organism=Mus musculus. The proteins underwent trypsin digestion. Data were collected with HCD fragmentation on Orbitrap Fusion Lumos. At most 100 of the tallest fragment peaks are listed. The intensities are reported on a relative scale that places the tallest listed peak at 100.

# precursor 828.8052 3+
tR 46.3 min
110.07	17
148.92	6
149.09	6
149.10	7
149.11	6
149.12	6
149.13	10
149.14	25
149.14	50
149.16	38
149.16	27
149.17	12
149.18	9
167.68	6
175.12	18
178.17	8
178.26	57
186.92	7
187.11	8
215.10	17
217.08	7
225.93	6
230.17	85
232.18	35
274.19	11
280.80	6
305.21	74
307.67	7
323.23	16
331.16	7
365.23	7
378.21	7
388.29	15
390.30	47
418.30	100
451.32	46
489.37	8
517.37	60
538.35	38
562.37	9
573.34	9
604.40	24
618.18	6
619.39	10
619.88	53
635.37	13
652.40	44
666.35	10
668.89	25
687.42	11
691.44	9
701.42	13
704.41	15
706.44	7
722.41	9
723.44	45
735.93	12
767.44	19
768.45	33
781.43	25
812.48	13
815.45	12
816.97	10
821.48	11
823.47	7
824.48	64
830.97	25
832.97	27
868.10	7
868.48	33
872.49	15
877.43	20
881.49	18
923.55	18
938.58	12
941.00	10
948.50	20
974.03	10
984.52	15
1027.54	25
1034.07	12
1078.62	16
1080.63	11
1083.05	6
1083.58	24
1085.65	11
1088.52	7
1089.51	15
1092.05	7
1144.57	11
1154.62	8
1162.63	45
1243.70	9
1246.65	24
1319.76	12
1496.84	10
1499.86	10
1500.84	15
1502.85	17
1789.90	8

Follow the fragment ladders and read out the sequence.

Taking the precursor at m/z 828.8052 with its charge of 3+, we get a neutral mass of 2483.394 Da.

The y series goes from the C-terminus, and its starting value is water plus a proton (19.018):
y1 451.32: +432.30 = K(+304.21)
y2 538.35: +87.03 = S
y3 652.40: +114.05 = N
y4 723.44: +71.04 = A
y5 824.48: +101.04 = T
y6 923.55: +99.07 = V
y7 1083.58: +160.03 = C(+57.02)
y8 1246.65: +163.07 = Y
Beyond the last y ion, up to the whole peptide (MH+): 1237.75 = residues not identified by this step

b ions: N-terminus first, starting mass one proton (1.007):
b1 418.30: +417.29 = L/I with the terminal +304.21
b2 517.37: +99.07 = V
b3 604.40: +87.03 = S
b4 691.44: +87.04 = S

Joining the ladders at b 691.44 and y 1246.65: 547.32 = a gap that may be D + K(+304.21) (this step gives no order)

These steps get as far as [TMTpro]-LVSS[547.32]YC[Carbamidomethyl]VTANSK[TMTpro], leaving the gaps open. Read L as L or I.

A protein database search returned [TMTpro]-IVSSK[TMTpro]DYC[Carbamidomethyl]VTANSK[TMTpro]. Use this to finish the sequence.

Gap 547.32 -> K[TMTpro]D (547.329)
Peptide mass: 2483.388 Da (calculated).

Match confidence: near certain, 99%
Fragment annotation:
305.21	tag ion
390.30	a1
418.30	b1
451.32	y1
489.37	a2
517.37	b2
538.35	y2
562.37	b5²⁺
604.40	b3
619.88	b6²⁺
635.37	y3-NH3
652.40	y3
691.44	b4
701.42	b7²⁺
706.44	VSSK[TMTpro] internal
723.44	y4
781.43	b8²⁺
824.48	y5
830.97	b9²⁺
872.49	b10-H2O²⁺
881.49	b10²⁺
923.55	y6
941.00	y11²⁺
974.03	b12²⁺
984.52	y12²⁺
1083.58	y7
1246.65	y8